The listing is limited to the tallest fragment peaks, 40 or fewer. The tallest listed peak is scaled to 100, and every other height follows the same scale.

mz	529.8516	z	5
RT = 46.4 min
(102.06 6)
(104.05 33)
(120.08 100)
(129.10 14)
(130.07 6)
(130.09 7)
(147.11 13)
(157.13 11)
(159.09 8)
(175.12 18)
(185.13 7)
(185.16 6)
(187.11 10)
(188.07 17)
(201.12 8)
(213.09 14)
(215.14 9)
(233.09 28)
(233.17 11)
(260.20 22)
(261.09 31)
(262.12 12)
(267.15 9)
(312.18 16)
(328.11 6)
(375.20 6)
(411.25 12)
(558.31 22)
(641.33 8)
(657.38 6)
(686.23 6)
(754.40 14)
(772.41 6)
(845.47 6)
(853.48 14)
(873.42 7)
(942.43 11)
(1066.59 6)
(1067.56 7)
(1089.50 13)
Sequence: FFEDKGFGFITPEDGGEDVFVHR, probability 90%
PTMs: none | Theoretical neutral mass: 2644.2234 Da | Intensity explained: 39% | Bonds covered: 6 of 22
Peak identities: {"imm. E": 102.06, "imm. F": 120.08, "y1": 175.12, "GFG internal": 262.12, "a2": 267.15, "y2": 312.18, "y3": 411.25, "y4": 558.31, "y5": 657.38, "y6-H2O": 754.40, "y6": 772.41}

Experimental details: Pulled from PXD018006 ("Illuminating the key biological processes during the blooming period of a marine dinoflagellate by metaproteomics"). Sample origin: Prorocentrum donghaiense. Experimental condition: material: cells (field phytoplankton); setting: coastal sea, dinoflagellate bloom area; extract: tryptic peptides, high-pH reversed-phase fraction. Protease for the digest: trypsin. Mass spectrometer Q Exactive HF, fragmentation HCD.